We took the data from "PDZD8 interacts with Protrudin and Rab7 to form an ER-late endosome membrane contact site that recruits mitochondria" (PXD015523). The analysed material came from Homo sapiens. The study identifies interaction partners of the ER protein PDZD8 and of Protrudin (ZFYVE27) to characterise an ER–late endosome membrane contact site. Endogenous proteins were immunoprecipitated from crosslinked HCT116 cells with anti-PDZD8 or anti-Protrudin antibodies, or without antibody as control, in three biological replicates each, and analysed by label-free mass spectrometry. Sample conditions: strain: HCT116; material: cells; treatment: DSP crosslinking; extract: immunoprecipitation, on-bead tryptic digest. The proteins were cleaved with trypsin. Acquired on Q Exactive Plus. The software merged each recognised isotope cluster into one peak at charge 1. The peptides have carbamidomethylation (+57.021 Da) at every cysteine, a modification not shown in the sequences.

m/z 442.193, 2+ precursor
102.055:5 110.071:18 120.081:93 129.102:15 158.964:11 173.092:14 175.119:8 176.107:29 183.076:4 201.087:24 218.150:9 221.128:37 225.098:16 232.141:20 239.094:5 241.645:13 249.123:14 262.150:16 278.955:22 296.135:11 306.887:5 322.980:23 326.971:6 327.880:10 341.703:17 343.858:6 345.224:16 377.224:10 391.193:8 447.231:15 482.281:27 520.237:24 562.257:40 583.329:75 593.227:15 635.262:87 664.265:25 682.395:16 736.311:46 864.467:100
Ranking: {"FTDEESR": "firm"}
Calculated monoisotopic mass: 882.3719 Da; Explained intensity: 35%; Backbone bonds with an ion: 6 of 6; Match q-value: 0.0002; Protein match: Bcl-2-associated transcription factor 1 (BCLAF1, Q9NYF8); Position in protein: 340-346; Species: Homo sapiens; Observed mass: 882.371 Da; Stretches of unproven order: none
Fragment annotation: immonium E = 102.06, immonium F = 120.08, y_1 = 175.12, a_2 = 221.13, b_2 = 249.12, y_2 = 262.15, y_3 = 391.19, y_4 = 520.24, y_5 = 635.26, y_6 = 736.31